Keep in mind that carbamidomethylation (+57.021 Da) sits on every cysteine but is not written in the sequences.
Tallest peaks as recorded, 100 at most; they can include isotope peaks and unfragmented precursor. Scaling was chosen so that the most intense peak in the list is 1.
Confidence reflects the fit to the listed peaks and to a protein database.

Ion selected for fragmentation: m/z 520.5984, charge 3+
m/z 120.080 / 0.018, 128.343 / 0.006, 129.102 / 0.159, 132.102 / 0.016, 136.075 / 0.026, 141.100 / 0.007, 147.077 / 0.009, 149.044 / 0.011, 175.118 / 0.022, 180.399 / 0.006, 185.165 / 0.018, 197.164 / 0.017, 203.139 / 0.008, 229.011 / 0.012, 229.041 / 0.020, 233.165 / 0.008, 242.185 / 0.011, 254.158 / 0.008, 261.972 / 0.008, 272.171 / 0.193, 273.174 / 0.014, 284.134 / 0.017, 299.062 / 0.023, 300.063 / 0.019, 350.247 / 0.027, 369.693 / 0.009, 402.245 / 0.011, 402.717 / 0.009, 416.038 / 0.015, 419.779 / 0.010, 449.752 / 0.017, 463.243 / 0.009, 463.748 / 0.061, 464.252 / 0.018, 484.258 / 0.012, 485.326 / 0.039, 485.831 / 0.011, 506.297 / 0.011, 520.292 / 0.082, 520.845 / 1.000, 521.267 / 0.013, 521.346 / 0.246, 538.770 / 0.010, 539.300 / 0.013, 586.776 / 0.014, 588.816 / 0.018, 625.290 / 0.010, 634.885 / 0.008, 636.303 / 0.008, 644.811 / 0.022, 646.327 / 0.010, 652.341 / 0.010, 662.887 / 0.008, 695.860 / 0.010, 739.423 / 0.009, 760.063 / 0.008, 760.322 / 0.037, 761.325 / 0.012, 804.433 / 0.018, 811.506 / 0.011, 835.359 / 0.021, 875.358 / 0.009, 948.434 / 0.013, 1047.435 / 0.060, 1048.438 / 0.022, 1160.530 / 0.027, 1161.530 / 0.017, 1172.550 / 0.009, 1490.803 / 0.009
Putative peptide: KLTADFREDPDPR
Est. probability: 90%
Could also be: nothing close
PTMs: none; Mass error: -0.4 ppm; Intensity explained: 11%
Assigned peaks: 272.171: y2 | 175.118: y1 | 644.811: b11^2+ | 120.080: imm F | 273.174: y2 iso1 | 242.185: b2 | 538.770: b9^2+ | 636.303: b11-NH3^2+ | 254.158: y2-H2O

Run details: The sample analysed here came from Homo sapiens. Sample conditions: material: frontal cortex; clinical group: Alzheimer's disease. Proteolytic enzyme: Lys-N. For these measurements the instrument was Orbitrap Eclipse and fragmentation was done by HCD.